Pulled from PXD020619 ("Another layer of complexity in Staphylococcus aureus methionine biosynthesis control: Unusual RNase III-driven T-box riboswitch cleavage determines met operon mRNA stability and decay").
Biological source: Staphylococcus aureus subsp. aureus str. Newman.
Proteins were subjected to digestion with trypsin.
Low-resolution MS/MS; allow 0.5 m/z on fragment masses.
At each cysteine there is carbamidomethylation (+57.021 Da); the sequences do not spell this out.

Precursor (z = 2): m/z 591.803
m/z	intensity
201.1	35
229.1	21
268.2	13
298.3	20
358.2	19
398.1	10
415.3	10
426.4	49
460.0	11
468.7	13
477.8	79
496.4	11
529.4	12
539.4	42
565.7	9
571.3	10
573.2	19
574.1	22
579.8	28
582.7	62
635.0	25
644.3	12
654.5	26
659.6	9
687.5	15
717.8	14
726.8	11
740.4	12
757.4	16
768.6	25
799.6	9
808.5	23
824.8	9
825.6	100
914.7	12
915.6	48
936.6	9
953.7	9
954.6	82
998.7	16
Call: DIEGNDIQLR(+10)
Conf.: very strong
Lower-ranked matches: none in contention
Chemical formula: C42[13C]6H81N11[15N]4O19 | Theoretical neutral mass: 1181.5916 Da | Cleavages seen: 8 of 9 | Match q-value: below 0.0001 | Precursor neutral mass: 1181.591 Da | Stretches of unproven order: D1-I2
Annotated peaks: 298.3 -> y(2); 426.4 -> y(3); 539.4 -> y(4); 654.5 -> y(5); 768.6 -> y(6); 825.6 -> y(7); 954.6 -> y(8); 477.8 -> y(8)++; 229.1 -> b(2); 358.2 -> b(3); 415.3 -> b(4); 529.4 -> b(5); 644.3 -> b(6); 757.4 -> b(7); 998.7 -> b(9); 808.5 -> y(7)-NH3; 936.6 -> y(8)-H2O; 740.4 -> b(7)-NH3; 201.1 -> a(2); 582.7 -> precursor-H2O++